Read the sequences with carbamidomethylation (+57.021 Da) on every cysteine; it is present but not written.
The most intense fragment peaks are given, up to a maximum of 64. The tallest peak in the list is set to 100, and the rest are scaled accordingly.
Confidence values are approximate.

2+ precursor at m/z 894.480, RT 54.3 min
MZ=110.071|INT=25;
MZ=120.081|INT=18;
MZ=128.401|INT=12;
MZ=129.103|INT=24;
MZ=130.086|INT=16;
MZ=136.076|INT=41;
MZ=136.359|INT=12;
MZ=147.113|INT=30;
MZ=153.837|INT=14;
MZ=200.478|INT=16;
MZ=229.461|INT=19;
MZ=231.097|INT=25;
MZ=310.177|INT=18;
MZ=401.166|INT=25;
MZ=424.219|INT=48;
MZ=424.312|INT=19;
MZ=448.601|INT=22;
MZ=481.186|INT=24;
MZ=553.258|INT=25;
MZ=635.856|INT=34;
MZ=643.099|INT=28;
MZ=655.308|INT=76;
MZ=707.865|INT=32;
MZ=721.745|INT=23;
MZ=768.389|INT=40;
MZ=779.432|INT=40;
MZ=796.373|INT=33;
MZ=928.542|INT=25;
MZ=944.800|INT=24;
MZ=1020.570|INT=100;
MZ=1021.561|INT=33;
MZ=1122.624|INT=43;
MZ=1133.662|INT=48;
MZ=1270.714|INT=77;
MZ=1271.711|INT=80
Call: TESTVHLIQLLENYK [0.99]
Modifications: none
Theoretical neutral mass: 1786.9465 Da
Share of listed intensity explained: 70%
Cleavages seen: 10 of 14
Peak annotations: 1020.570 y8, 1271.711 y10 isotope, 1270.714 y10, 655.308 b6, 424.219 y3, 1133.662 y9, 1122.624 b10, 136.076 imm. Y, 768.389 b7, 779.432 y6, 635.856 y10^2+, 147.113 y1, 553.258 y4, 231.097 b2, 401.166 b4-H2O, 110.071 imm. H, 129.103 y1-H2O, 310.177 y2, 130.086 y1-NH3

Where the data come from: The sample under study is from Homo sapiens. Fragmentation was carried out by HCD.